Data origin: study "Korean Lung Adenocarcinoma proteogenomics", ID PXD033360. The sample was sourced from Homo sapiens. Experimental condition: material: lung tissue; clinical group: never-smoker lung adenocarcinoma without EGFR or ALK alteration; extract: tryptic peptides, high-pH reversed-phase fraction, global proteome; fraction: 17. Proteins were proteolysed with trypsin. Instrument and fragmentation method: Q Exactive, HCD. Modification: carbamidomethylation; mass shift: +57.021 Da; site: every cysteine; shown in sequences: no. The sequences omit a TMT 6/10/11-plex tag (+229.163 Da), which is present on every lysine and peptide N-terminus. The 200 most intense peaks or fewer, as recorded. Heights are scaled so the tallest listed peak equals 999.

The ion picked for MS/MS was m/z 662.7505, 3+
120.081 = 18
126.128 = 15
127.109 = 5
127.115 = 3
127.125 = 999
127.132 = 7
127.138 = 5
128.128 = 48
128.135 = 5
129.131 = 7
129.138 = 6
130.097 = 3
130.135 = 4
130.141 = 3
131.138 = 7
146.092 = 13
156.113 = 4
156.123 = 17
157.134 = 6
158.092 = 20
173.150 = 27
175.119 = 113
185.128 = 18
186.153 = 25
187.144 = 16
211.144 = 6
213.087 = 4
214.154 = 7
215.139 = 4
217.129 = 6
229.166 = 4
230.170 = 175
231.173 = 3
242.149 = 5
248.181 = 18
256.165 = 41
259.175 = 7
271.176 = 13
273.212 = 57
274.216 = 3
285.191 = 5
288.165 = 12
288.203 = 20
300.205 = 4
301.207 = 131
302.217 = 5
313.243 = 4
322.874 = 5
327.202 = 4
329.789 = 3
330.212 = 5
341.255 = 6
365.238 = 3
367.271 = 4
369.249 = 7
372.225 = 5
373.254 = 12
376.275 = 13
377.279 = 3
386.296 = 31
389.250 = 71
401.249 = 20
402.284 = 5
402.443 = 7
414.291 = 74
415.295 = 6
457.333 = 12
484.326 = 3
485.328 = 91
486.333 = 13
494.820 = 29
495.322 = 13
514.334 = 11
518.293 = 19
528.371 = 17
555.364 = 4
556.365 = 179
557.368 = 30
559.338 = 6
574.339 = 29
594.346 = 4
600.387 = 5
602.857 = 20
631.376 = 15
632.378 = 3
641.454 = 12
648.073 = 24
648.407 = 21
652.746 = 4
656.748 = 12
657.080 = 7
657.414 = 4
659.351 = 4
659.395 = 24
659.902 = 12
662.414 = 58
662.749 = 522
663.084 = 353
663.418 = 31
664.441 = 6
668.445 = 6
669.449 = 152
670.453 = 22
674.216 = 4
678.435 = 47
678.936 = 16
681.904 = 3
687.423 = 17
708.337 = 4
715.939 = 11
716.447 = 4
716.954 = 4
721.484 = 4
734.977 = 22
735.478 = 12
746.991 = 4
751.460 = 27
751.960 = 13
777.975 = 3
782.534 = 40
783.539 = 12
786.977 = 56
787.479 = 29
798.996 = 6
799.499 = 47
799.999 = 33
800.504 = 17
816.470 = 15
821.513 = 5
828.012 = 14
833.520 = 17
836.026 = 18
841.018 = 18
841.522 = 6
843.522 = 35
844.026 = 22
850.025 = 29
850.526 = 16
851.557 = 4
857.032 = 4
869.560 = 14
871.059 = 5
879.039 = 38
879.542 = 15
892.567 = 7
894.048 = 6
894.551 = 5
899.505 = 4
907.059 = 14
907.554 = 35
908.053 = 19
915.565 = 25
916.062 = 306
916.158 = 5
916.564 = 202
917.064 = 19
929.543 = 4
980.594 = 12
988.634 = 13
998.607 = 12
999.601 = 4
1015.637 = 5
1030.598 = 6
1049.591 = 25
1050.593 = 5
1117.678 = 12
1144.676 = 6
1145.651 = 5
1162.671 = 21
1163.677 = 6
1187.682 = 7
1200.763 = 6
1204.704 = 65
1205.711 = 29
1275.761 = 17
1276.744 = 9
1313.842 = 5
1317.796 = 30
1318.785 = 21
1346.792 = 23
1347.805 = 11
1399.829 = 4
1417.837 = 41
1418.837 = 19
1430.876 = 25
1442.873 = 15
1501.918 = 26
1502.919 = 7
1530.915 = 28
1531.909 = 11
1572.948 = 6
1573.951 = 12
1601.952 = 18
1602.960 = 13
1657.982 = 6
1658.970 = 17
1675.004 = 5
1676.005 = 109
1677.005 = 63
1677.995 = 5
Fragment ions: y1 +R = 175.119 | y2 +L = 288.203 | y3 +T = 389.250 | y4 +E = 518.293 | y5 +L = 631.376 | y6 +K = 988.634 | y6 2+ = 494.820 | y7 +E = 1117.678 | y7 2+ = 559.338 | y8 +S = 1204.704 | y8 2+ = 602.857 | y9 +I = 1317.796 | y9 2+ = 659.395 | y10 +L = 1430.876 | y10 2+ = 715.939 | y11 +A = 1501.918 | y11 2+ = 751.460 | y12 +A = 1572.948 | y12 2+ = 786.977 | y13 2+ +I = 843.522 | b1 +A = 301.207 | b2 +I = 414.291 | b3 +A = 485.328 | b4 +A = 556.365 | b5 +L = 669.449 | b6 +I = 782.534 | b7 +S = 869.560 | b8 +E = 998.607 | b9 2+ +K = 678.435 | b10 2+ +L = 734.977 | b11 2+ +E = 799.499 | b12 2+ +T = 850.025 | y1-NH3 = 158.092 | y2-NH3 = 271.176 | y3-NH3 = 372.225 | y8-NH3 = 1187.682 | y8-NH3 2+ = 594.346 | y12-H2O 2+ = 777.975 | b7-H2O = 851.557 | b8-H2O = 980.594 | b12-H2O 2+ = 841.018 | a1 = 273.212 | a2 = 386.296 | a3 = 457.333 | a4 = 528.371 | a5 = 641.454 | precursor-H2O 3+ = 656.748 | precursor 3+ = 662.749 | internal-IA-CO = 157.134 | internal-IA = 185.128 | internal-TL-CO = 187.144 | internal-TL = 215.139 | internal-IAA = 256.165 | internal-IAAL = 369.249 | internal-SEK = 574.339 | internal-EKL = 600.387 | internal-ISEK = 687.423 | tag ion = 230.170 | reporter = 126.128 | reporter = 127.125 | reporter = 127.132 | reporter = 127.138 | reporter = 128.128 | reporter = 128.135 | reporter = 129.131 | reporter = 129.138 | reporter = 130.135 | reporter = 130.141 | reporter = 131.138 | tag ion isotope = 231.173 | a1 isotope = 274.216 | b2 isotope = 415.295 | b3 isotope = 486.333 | y6 2+ isotope = 495.322 | b4 isotope = 557.368 | y5 isotope = 632.378 | precursor-H2O 3+ isotope = 657.080 | precursor-H2O 3+ 2nd isotope = 657.414 | y9 2+ isotope = 659.902 | precursor 3+ isotope = 663.084 | precursor 3+ 2nd isotope = 663.418 | b5 isotope = 670.453 | b9 2+ isotope = 678.936 | y10 2+ isotope = 716.447 | y10 2+ 2nd isotope = 716.954 | b10 2+ isotope = 735.478 | y11 2+ isotope = 751.960 | b6 isotope = 783.539 | y12 2+ isotope = 787.479 | b11 2+ isotope = 799.999 | b11 2+ 2nd isotope = 800.504 | b12-H2O 2+ isotope = 841.522 | y13 2+ isotope = 844.026 | b12 2+ isotope = 850.526 | y8 isotope = 1205.711 | y11 isotope = 1502.919
Best hit: AIAALISEKLETLR
Reliability: firm, 99%
Other possibilities: none close
Calculated monoisotopic mass: 1985.2291 Da
Precursor error: +0.3 ppm
Backbone bonds with an ion: 13 of 13
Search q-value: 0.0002
Protein match: DnaJ homolog subfamily C member 10 (DNAJC10, Q8IXB1)
Taxon: Homo sapiens
Precursor neutral mass: 1985.230 Da
Residues the ladder does not order: none